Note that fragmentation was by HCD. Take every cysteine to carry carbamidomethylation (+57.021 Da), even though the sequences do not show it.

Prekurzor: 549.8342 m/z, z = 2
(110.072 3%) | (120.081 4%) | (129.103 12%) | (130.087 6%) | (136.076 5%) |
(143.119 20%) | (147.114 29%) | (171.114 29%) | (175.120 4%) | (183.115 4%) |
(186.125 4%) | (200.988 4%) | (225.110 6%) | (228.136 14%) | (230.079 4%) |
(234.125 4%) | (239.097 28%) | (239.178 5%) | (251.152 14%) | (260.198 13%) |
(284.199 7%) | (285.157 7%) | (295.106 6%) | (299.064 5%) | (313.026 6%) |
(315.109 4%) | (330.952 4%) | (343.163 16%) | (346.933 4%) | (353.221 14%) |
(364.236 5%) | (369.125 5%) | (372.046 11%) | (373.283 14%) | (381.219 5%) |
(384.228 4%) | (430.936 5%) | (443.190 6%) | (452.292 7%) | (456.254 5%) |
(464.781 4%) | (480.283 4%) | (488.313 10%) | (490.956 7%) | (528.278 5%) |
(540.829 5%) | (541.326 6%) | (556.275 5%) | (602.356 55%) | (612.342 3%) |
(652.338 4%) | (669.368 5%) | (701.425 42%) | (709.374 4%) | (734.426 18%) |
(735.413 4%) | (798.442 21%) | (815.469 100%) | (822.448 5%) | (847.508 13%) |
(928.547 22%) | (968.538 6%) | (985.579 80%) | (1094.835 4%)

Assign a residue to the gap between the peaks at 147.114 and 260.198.
Observed 113.084, residue mass 113.084, matched to leucine or isoleucine (L/I).

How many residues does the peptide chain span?
Residue count: 10.

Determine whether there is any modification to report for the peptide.
Modifications to report: none.

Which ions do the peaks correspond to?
{"815.469": "y7", "985.579": "y9", "602.356": "y5", "701.425": "y6", "171.114": "b2", "147.114": "y1", "928.547": "y8", "798.442": "y7-NH3", "143.119": "a2", "343.163": "int(NDL)", "228.136": "int(LN)", "373.283": "y3", "260.198": "y2", "129.103": "y1-H2O", "488.313": "y4", "284.199": "b3", "285.157": "int(GLN)", "541.326": "p-NH3 2+", "968.538": "y9-NH3", "130.087": "y1-NH3", "443.190": "int(NVND)", "540.829": "p-H2O 2+", "381.219": "b4-NH3", "822.448": "b8-NH3", "464.781": "y8 2+", "384.228": "int(GLNV)", "480.283": "b5-NH3", "230.079": "int(ND)"}

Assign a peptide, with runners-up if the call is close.
LGLNVNDLLK
Confidence: 99%

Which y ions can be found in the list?
y1, y2, y3, y4, y5, y6, y7, y8 and y9.